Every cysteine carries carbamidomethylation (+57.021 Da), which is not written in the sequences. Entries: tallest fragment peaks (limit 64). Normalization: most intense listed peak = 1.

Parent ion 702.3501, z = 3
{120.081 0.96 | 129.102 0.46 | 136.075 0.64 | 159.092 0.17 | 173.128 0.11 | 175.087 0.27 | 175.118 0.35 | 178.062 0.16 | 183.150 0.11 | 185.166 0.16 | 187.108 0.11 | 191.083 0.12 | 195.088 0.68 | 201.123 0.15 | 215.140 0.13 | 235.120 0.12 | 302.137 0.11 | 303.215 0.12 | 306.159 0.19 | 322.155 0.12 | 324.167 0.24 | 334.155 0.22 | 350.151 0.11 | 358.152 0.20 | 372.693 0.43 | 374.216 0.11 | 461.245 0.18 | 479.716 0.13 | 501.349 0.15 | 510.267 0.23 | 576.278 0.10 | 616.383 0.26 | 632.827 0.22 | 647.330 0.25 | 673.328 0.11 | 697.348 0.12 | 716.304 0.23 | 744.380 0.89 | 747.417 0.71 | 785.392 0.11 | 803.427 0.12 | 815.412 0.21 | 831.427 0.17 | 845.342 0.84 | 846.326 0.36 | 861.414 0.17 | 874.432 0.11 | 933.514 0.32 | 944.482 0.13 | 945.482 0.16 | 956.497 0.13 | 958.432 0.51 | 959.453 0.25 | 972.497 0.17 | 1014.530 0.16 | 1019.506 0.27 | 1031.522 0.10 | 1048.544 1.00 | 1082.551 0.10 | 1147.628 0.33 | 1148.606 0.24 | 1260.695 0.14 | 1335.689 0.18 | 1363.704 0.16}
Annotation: y2 303.215 | y4 501.349 | y5 616.383 | y6 747.417 | y6^2 374.216 | y8 933.514 | y9 1048.544 | y10 1147.628 | y11 1260.695 | y16^2 874.432 | b2 195.088 | b3 358.152 | b7 716.304 | b8 845.342 | b9 958.432 | b9^2 479.716 | y1-H2O 129.102 | y9-NH3 1031.522 | y15-NH3^2 815.412 | internal SV 187.108 | internal VDS 302.137 | imm. Y 136.075
Hits: {"GHYTEGAELVDSVMDVVRK": "99%"}
PTMs: none
Elemental formula: C90H145N25O31S
Theoretical neutral mass: 2104.0259 Da
Precursor mass error: +1.2 ppm
Matched intensity: 45%
Bonds covered: 11 of 18
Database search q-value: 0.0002
Measured neutral mass: 2104.028 Da

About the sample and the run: Protein digestion was performed with trypsin. Instrument = Q Exactive HF.